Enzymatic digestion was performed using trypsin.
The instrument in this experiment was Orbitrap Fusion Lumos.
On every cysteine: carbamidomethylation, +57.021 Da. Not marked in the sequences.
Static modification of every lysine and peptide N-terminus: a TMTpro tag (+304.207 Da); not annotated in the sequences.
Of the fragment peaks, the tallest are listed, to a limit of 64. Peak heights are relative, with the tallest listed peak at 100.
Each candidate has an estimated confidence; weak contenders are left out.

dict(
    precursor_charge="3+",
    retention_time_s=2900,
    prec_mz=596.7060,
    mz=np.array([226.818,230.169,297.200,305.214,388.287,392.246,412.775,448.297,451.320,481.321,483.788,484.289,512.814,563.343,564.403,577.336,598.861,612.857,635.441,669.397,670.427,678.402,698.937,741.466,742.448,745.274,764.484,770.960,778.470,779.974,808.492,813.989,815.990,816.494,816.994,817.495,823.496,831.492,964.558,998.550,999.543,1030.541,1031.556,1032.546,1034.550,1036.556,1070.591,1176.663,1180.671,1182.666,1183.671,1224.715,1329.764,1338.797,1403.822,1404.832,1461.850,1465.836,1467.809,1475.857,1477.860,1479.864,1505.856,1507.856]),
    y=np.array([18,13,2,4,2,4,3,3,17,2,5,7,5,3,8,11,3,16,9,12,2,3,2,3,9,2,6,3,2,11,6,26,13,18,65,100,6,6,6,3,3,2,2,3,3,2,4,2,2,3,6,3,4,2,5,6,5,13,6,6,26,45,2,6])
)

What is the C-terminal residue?
K (lysine).

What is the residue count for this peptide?
Residue count: 8.

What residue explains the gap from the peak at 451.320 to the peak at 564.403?
A difference of 113.083 is observed; it matches leucine or isoleucine (L/I), residue mass 113.084.

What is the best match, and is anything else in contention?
{"SKAEQ(+0.98)ALK": "99%"}

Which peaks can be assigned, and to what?
whole tag = 305.214, b1 = 392.246, b2++ = 412.775, b3++ = 448.297, y1 = 451.320, b4++ = 512.814, y2 = 564.403, b5++ = 577.336, b6++ = 612.857, y3 = 635.441, b7++ = 669.397, y7++ = 698.937, y4 = 764.484, y6 = 964.558, b6 = 1224.715

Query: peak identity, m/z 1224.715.
Identity of m/z 1224.715: b6 - the first 6 residues (SKAEQA), charge 1+.

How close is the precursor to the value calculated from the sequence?
theoretical_mz=596.7064; error=-0.7 ppm.

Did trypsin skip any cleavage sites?
Total missed: 1 (after K2).

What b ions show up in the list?
b1, b2, b3, b4, b5, b6 and b7.